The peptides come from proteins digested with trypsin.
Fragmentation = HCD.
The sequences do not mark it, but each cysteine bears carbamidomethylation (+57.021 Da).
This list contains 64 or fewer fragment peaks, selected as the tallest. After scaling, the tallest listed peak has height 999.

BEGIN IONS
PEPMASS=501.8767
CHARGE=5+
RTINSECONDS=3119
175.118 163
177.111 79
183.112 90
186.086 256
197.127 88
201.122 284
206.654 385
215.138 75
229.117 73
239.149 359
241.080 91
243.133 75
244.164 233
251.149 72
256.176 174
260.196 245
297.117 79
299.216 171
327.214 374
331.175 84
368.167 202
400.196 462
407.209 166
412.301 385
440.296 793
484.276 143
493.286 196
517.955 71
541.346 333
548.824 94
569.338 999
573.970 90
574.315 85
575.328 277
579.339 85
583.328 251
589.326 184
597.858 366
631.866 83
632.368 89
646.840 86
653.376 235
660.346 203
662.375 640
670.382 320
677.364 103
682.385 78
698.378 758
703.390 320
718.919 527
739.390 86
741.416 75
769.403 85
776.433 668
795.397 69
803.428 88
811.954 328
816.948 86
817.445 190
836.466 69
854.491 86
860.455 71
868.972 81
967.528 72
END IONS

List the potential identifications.
VRALEEANADLEVKIRDWHLK
Posterior probability: 99%

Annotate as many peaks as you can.
y2 260.196; y4 583.328; y7 967.528; y7²⁺ 484.276; y9²⁺ 597.858; y10²⁺ 662.375; y11²⁺ 718.919; y12²⁺ 776.433; y12³⁺ 517.955; y13²⁺ 811.954; y14²⁺ 868.972; b2 256.176; b3 327.214; b4 440.296; b5 569.338; b6 698.378; y10-H2O²⁺ 653.376; y13-NH3²⁺ 803.428; y14-NH3²⁺ 860.455; b2-NH3 239.149; b15-H2O²⁺ 817.445; a3 299.216; a4 412.301; a5 541.346; a6 670.382; internal-AN 186.086; internal-DL-CO 201.122; internal-LE-CO 215.138; internal-DL 229.117; internal-LE 243.133; internal-HL 251.149

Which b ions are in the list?
b2, b3, b4, b5 and b6.